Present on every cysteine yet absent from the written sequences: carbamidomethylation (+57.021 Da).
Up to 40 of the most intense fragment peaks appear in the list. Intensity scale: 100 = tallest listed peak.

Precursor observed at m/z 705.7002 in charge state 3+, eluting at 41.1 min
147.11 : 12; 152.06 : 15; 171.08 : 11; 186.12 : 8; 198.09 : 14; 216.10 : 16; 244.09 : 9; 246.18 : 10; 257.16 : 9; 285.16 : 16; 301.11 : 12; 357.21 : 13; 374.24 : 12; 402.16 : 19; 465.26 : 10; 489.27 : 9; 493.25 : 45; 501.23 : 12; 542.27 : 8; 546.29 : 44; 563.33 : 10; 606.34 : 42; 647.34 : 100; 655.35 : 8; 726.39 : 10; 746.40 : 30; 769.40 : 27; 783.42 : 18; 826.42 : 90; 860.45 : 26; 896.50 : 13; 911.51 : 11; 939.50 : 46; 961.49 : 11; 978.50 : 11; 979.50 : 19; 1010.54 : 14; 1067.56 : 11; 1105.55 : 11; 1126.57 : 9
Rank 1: (carb)-AGIAHLYGIAGSTNVTGDQVK (confidence 0.99)
Molecular formula: C91H147N27O31 | Calculated mass: 2114.0756 Da | Explained intensity: 81% | Bonds covered: 17 of 20 | Protein match: Fructose-1,6-bisphosphatase 1 (FBP1, P09467) | Taxon: Homo sapiens | Order taken from the database: A1-I3, A4-H5
Matched peaks:
147.11 : 12 (y1); 152.06 : 15 (?); 171.08 : 11 (?); 186.12 : 8 (?); 198.09 : 14 (int. TN-H2O); 216.10 : 16 (int. TN); 244.09 : 9 (int. DQ); 246.18 : 10 (y2); 257.16 : 9 (a3); 285.16 : 16 (b3); 301.11 : 12 (int. GDQ); 357.21 : 13 (y3-NH3); 374.24 : 12 (y3); 402.16 : 19 (int. TGDQ); 465.26 : 10 (a5); 489.27 : 9 (y4); 493.25 : 45 (b5); 501.23 : 12 (?); 542.27 : 8 (?); 546.29 : 44 (y5); 563.33 : 10 (?); 606.34 : 42 (b6); 647.34 : 100 (y6); 655.35 : 8 (?); 726.39 : 10 (?); 746.40 : 30 (y7); 769.40 : 27 (b7); 783.42 : 18 (?); 826.42 : 90 (b8); 860.45 : 26 (y8); 896.50 : 13 (?); 911.51 : 11 (a9); 939.50 : 46 (b9); 961.49 : 11 (y9); 978.50 : 11 (?); 979.50 : 19 (?); 1010.54 : 14 (b10); 1067.56 : 11 (b11); 1105.55 : 11 (y11); 1126.57 : 9 (?)

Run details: Taxon: Homo sapiens. The sample: material: lung tissue; clinical group: lung squamous cell carcinoma tumor; method: label-free LC-MS/MS, Q Exactive, basic reversed-phase fractionation; fraction: bRPLC fraction 05. Proteolysis was carried out with trypsin. Dissociation method: HCD.